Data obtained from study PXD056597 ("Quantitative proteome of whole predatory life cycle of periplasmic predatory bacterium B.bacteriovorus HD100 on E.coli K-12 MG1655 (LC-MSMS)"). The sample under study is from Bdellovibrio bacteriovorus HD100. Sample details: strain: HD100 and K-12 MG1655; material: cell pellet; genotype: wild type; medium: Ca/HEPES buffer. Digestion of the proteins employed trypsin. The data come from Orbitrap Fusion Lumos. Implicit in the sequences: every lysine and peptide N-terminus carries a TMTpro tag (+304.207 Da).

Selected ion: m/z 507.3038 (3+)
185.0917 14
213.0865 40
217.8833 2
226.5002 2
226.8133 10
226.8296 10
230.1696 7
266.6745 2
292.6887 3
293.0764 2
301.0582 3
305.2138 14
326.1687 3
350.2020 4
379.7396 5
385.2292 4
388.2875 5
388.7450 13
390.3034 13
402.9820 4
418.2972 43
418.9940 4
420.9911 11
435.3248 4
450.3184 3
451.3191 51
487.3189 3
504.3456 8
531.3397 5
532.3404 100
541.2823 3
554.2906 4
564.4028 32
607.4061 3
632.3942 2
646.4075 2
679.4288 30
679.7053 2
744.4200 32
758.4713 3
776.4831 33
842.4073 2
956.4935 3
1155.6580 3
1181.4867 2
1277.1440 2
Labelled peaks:
ion	m/z
b2	532.3404
y1	451.3191
b1	418.2972
int. PD	213.0865
y4	776.4831
y2	564.4028
b4	744.4200
y3	679.4288
intact tag	305.2138
int. PD-CO	185.0917
a1	390.3034
y4²⁺	388.7450
a2	504.3456
y4-H2O²⁺	379.7396
b6	956.4935
int. PDL	326.1687
y4-H2O	758.4713
Best match: INPDPDLK
Confidence: 99%
Next best: none in contention
Precursor mass error: -0.5 ppm | Explained intensity: 80% | Backbone bonds with an ion: 6 of 7 | Protein match: TsaA-like domain-containing protein (Bd2256, Q6MKX1) | Observed mass: 1518.890 Da | Order not shown by the fragments: P3-D4